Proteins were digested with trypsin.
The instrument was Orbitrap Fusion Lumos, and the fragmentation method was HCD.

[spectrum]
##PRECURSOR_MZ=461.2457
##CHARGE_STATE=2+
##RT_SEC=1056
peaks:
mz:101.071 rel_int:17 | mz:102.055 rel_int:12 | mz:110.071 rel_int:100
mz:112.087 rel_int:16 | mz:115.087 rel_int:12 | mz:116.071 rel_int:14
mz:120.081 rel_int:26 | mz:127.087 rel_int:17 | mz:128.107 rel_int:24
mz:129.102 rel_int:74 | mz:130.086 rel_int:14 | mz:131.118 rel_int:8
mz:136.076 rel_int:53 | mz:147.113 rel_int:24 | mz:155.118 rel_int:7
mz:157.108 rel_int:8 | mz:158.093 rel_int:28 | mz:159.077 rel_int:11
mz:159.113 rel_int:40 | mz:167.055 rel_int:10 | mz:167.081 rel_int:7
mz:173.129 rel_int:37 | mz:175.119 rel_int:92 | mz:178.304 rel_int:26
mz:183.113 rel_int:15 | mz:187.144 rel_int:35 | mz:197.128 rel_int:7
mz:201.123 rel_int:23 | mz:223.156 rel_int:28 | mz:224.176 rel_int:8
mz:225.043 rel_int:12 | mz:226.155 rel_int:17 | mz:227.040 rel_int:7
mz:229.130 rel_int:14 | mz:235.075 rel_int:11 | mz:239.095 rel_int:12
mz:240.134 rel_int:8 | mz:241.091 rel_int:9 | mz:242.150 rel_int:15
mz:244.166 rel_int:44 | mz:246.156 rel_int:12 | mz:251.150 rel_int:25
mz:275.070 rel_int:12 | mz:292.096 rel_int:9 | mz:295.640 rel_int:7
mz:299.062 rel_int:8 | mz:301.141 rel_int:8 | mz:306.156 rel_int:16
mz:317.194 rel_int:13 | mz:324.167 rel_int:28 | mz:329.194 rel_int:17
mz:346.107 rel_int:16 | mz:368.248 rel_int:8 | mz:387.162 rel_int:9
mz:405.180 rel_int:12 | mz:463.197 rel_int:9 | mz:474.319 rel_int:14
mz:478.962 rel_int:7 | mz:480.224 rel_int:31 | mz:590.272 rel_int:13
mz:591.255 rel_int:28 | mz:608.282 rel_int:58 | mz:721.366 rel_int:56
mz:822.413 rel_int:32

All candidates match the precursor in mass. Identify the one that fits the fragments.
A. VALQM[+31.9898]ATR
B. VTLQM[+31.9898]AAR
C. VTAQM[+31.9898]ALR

Answer: B
Count of matched b and y ions: 2 for A, 8 for B and 4 for C.

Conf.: 0.90
Peak identities:
101.07	imm(Q)
112.09	imm(R-NH3)
157.11	y1-H2O
158.09	y1-NH3
173.13	a2
175.12	y1
183.11	b2-H2O
201.12	b2
229.13	y2-NH3
246.16	y2
317.19	y3
405.18	LQM[+31.9898] internal
463.20	y4-NH3
480.22	y4
591.26	y5-NH3
608.28	y5
721.37	y6
822.41	y7